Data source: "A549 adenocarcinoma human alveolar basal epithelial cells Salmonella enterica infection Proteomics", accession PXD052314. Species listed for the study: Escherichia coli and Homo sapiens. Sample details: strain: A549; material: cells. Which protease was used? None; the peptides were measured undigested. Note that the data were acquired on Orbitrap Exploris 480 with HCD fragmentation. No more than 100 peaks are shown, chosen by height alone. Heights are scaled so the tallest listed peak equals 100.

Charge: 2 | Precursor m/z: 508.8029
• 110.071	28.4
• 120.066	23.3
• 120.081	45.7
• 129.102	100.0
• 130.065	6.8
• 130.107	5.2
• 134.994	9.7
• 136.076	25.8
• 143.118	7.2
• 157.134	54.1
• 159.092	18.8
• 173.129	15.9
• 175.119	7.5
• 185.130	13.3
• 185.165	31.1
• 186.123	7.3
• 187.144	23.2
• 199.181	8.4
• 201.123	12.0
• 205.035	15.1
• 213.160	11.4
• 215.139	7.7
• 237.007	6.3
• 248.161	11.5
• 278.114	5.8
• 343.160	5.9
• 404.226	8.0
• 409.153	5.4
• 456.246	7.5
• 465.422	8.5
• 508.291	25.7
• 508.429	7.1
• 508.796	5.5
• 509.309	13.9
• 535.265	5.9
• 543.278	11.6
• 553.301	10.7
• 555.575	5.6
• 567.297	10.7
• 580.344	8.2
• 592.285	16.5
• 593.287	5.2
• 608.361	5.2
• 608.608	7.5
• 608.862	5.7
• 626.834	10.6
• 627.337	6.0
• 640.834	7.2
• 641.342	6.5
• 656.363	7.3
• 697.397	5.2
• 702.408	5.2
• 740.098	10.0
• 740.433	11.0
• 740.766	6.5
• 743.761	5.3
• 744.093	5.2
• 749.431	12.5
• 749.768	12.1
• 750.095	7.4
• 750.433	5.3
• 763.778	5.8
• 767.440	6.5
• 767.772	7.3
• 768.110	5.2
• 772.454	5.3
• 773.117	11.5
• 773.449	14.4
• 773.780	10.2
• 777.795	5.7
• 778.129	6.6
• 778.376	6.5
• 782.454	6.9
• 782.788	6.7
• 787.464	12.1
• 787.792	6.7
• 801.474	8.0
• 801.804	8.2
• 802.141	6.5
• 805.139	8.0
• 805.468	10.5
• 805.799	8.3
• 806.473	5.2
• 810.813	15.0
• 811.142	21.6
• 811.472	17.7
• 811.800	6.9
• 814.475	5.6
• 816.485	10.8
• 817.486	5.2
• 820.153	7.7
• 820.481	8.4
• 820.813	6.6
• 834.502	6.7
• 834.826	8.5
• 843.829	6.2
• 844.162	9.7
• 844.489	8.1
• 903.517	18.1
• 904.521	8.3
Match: LSDVQLIKT
Confidence: 0.90
Mods: none
Elemental formula: C45H81N11O15
Error: -0.1 ppm
Share of listed intensity explained: 11%
Bonds covered: 6 of 8
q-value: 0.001
Measured neutral mass: 1015.591 Da
Peak labels: y1 at 120.066, y2 at 248.161, y7 at 816.485, y8 at 903.517, b2 at 201.123, b5 at 543.278, b6 at 656.363, a2 at 173.129, y7 13C at 817.486, y8 13C at 904.521